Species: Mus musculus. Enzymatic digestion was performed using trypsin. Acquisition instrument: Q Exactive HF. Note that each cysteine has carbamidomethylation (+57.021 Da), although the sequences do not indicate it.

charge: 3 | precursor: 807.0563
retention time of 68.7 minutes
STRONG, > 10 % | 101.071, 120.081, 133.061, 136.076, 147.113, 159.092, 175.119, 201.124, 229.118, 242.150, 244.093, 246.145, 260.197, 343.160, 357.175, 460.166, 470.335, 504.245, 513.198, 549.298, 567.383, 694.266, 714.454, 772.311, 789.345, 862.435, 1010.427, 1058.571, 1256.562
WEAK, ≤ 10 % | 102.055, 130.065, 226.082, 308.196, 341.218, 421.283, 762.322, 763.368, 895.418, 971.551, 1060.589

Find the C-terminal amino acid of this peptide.
Lysine (K).

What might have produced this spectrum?
1) DQVGEENWQQFSEQFPPLLK (high)

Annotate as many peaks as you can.
101.071: Imm-Q | 102.055: Imm-E | 120.081: Imm-F | 147.113: y1 | 159.092: Imm-W | 226.082: b2-H2O | 244.093: b2 | 260.197: y2 | 308.196: int PPL | 343.160: b3 | 421.283: int PPLL | 470.335: y4 | 567.383: y5 | 714.454: y6 | 772.311: b7 | 971.551: y8 | 1058.571: y9

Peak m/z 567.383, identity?
Peak m/z 567.383 -> y5: the last 5 residues (PPLLK), charge 1+.

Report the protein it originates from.
Transportin-2 (Tnpo2, Q99LG2), residues 859 to 878.

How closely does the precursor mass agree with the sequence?
Expected m/z 807.0570; deviation -0.9 ppm.

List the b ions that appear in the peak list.
b2, b3 and b7.